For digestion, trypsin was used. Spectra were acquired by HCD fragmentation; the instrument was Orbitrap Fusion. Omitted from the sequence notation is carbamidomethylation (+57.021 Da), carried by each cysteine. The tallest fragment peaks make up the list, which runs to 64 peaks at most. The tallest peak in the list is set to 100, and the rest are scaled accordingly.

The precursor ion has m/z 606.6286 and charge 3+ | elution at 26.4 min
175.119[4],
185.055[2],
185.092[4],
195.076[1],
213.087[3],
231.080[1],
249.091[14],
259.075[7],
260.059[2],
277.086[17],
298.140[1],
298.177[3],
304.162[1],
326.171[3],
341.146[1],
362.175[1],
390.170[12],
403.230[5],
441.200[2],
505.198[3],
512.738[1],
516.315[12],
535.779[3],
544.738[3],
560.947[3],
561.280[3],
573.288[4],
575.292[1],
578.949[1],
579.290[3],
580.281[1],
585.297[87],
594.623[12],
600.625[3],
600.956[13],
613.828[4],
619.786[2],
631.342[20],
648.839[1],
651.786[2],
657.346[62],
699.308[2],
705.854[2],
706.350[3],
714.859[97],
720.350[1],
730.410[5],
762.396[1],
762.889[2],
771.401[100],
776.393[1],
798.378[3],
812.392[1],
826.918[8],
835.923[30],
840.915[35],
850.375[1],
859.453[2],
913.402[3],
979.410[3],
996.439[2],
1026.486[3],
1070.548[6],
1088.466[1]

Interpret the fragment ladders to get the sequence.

The precursor, m/z 606.6286 with charge state 3+, has neutral mass 1816.864 Da.

y fragments, read from the C-terminus, starting with one water and one proton (19.018):
y1 175.119: +156.101 = R
y2 304.162: +129.043 = E
y3 403.230: +99.068 = V
y4 516.315: +113.085 = L/I
y5 631.342: +115.027 = D
y6 730.410: +99.068 = V
y7 859.453: +129.043 = E
y9 1070.548: +211.095 = a gap that fits N + P (order open)
Going from the last y ion to the whole peptide (MH+): 747.32 = a gap, left open

b series, N-terminal end first, starting from the mass of a proton (1.007):
b2 277.086: +276.079 = a gap that fits E + M(+15.99) (order open)
b3 390.170: +113.084 = L/I
b4 505.198: +115.028 = D
b 1088.466: +583.268 = a gap, left open

Given the precursor mass, the b ion at 505.198 and the y ion at 1070.548 break bonds that are 243.13 apart: a gap that fits D + K, or R + S (order open)

Reading, N- to C-terminus: [276.079]LD[243.13][211.095]EVDLVER (unresolved stretches are given as masses). L is written for L/I.

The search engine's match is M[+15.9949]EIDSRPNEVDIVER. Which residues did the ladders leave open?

Gap 276.079 -> M[+15.9949]E (276.078)
Gap 243.13 -> SR (243.133)
Gap 211.095 -> PN (211.096)
Total: 1816.863 Da calculated, 1816.864 Da from the precursor.

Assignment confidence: very strong
Assignments: y13^2 (771.401); y12^2 (714.859); precursor-CH4SO^3 (585.297); y11^2 (657.346); y14^2 (835.923); y5 (631.342); b2 (277.086); a2 (249.091); precursor-NH3^3 (600.956); b3 (390.170); y4 (516.315); y14-H2O^2 (826.918); b2-H2O (259.075); y9 (1070.548); y3 (403.230); y6 (730.410); y10^2 (613.828); y1 (175.119); b9^2 (544.738); y12-NH3^2 (706.350); y9^2 (535.779); b3-CH4SO (326.171); b4 (505.198); b2-CH4SO (213.087); precursor-H2O^3 (600.625); y13-NH3^2 (762.889); b11^2 (651.786); y7 (859.453); b4-CH4SO (441.200); y12-H2O^2 (705.854); y13-H2O^2 (762.396); b9 (1088.466); a3 (362.175); y2 (304.162); int. PNE (341.146)